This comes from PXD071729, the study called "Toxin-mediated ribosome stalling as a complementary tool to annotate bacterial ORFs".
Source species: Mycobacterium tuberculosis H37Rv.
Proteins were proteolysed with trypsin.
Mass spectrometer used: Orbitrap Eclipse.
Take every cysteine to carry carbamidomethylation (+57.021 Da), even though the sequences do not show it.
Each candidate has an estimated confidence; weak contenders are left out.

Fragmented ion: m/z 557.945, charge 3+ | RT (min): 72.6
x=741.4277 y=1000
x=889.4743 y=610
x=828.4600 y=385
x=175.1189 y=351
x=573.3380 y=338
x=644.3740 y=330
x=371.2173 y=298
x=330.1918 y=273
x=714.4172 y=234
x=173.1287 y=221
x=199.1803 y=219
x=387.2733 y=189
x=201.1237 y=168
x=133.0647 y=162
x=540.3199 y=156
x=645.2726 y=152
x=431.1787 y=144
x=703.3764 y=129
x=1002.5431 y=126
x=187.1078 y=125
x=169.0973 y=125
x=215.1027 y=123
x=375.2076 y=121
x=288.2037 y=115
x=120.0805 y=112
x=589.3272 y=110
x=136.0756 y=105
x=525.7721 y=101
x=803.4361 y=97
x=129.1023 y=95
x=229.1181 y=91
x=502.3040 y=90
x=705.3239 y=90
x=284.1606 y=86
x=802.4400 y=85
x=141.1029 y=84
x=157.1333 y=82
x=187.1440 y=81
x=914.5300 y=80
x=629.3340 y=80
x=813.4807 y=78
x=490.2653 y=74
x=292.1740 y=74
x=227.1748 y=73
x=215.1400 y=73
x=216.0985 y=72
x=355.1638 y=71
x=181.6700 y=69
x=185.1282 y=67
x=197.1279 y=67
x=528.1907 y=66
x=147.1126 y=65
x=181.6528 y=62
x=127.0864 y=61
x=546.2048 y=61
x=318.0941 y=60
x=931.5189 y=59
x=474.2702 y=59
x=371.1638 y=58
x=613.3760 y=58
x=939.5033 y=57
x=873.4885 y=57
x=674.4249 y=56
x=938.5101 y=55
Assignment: VDSDLDAQSPAADLVR
Reliability: 99%
Next best: none
Matched intensity: 41%
Bond coverage: 9 of 15
Observed mass: 1670.813 Da
Annotated peaks:
175.1189 → y1
387.2733 → y3
502.3040 → y4
573.3380 → y5
644.3740 → y6
741.4277 → y7
371.2173 → y7^2
828.4600 → y8
215.1027 → b2
645.2726 → b6
938.5101 → y9-18
187.1078 → a2
318.0941 → internal-DSD
355.1638 → internal-PAAD
431.1787 → internal-DSDL